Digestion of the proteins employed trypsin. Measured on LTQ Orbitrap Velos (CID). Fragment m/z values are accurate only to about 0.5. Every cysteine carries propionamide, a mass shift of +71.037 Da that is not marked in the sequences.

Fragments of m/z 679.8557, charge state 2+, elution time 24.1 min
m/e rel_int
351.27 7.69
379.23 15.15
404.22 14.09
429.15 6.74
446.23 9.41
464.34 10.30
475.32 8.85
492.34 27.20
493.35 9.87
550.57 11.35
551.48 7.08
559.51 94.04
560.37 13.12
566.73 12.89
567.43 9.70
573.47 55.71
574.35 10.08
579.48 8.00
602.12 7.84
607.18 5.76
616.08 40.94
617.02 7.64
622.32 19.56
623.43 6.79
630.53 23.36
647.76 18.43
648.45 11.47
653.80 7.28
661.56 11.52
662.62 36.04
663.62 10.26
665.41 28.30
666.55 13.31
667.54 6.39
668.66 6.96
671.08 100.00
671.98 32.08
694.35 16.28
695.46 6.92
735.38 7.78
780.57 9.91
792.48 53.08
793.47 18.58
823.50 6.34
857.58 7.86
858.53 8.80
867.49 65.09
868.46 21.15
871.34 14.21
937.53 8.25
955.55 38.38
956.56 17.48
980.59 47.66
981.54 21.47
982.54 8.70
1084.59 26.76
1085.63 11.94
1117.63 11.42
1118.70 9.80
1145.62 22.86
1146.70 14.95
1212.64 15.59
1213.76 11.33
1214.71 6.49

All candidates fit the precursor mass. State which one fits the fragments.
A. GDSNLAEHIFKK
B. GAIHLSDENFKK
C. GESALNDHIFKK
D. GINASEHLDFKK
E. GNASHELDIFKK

Which one? B, GAIHLSDENFKK. Totals of matched b and y ions: 7 for A, 16 for B, 6 for C, 4 for D and 4 for E.

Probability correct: 99%
Ions assigned: 351.27 a4 | 379.23 b4 | 404.22 y3-H2O | 464.34 a5 | 492.34 b5 | 493.35 b5 M+1 | 559.51 y9²⁺ | 579.48 b6 | 616.08 y10²⁺ | 665.41 y5 | 666.55 y5 M+1 | 671.08 precursor-H2O²⁺ | 694.35 b7 | 695.46 b7 M+1 | 780.57 y6 | 823.50 b8 | 867.49 y7 | 868.46 y7 M+1 | 937.53 b9 | 980.59 y8 | 981.54 y8 M+1 | 1084.59 b10 | 1085.63 b10 M+1 | 1117.63 y9 | 1118.70 y9 M+1 | 1212.64 b11 | 1213.76 b11 M+1